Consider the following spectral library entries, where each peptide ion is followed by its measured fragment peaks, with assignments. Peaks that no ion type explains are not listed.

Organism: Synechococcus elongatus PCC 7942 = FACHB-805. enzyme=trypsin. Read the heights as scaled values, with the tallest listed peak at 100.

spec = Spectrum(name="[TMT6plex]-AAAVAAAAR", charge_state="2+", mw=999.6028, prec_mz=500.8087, mz=[112.09,158.09,175.12,214.12,229.13,230.17,246.16,273.21,300.17,301.21,313.19,344.25,372.24,388.23,443.28,459.27,514.36,542.35,558.34,613.39,629.37,684.42,700.41,755.46], RelativeIntensity=[8,15,53,8,13,100,7,13,9,18,8,8,14,5,23,10,5,31,7,50,10,42,22,19], ion=["imm. R-NH3","y1-NH3","y1","internal-AAA","y2-NH3","whole tag","y2","a1","y3-NH3","b1","internal-AAVA","a2","b2","y4","b3","y5","a4","b4","y6","b5","y7","b6","y8","b7"])
P(correct): 0.99

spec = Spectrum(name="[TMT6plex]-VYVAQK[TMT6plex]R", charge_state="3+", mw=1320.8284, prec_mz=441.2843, mz=[112.09,136.08,158.09,175.12,230.17,301.24,329.24,492.30,497.31,591.37,643.41,662.41,714.45,993.60], RelativeIntensity=[4,15,8,29,100,8,15,27,13,15,4,8,7,4], ion=["imm. R-NH3","imm. Y","y1-NH3","y1","whole tag","a1","b1","b2","y6 2+","b3","y3-NH3","b4","y4-NH3","y6"])
P(correct): 0.99